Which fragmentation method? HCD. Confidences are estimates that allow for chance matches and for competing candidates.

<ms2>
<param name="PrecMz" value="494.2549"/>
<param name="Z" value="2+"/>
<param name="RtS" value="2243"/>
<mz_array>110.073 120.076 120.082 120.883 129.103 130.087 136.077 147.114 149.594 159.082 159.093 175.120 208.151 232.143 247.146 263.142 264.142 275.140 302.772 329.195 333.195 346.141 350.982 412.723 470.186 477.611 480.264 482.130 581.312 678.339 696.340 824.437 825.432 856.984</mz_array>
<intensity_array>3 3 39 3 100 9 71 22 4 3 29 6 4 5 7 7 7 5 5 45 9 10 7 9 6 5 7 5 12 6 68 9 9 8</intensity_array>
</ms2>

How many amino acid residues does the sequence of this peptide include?
It has 7 residues.

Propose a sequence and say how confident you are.
YKDTFWK
Estimated probability: 99%

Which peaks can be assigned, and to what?
147.11: y1
333.20: y2
480.26: y3
581.31: y4
696.34: y5
824.44: y6
412.72: y6++
129.10: y1-H2O
130.09: y1-NH3
275.14: b2-NH3
120.08: immonium F
136.08: immonium Y
159.09: immonium W

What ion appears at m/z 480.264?
Peak at m/z 480.264, assigned y3: the last 3 residues (FWK), charge 1+.

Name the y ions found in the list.
y1, y2, y3, y4, y5 and y6.

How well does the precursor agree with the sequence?
Since the calculated m/z is 494.2504, the error works out to +9.2 ppm.

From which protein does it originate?
Scaffold protein ILK (ILK, Q13418), residues 164 to 170.